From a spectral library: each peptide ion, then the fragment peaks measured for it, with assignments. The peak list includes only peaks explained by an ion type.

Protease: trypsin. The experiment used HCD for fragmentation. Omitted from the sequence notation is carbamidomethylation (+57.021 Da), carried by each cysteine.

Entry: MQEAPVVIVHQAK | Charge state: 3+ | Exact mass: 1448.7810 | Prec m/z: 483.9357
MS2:
{101.072, 14} Imm-Q
{104.053, 100} Imm-M
{110.072, 40} Imm-H
{129.103, 18} y1-H2O
{130.087, 11} y1-NH3
{147.113, 17} y1
{218.150, 6} y2
{243.080, 12} b2-NH3
{260.107, 30} b2
{296.197, 14} int. PVV
{328.198, 9} y3-H2O
{329.146, 11} int. QEA
{329.183, 12} y3-NH3
{346.211, 14} y3
{348.214, 6} y6^2
{350.220, 9} int. IVH
{365.194, 11} int. VHQ
{389.148, 10} b3
{409.281, 6} int. PVVI
{460.186, 14} b4
{478.275, 10} int. IVHQ
{495.809, 23} y9^2
{582.337, 38} y5
{656.310, 8} b6
{695.420, 40} y6
{794.490, 39} y7
{893.562, 11} y8
{990.605, 11} y9
Match confidence: 99%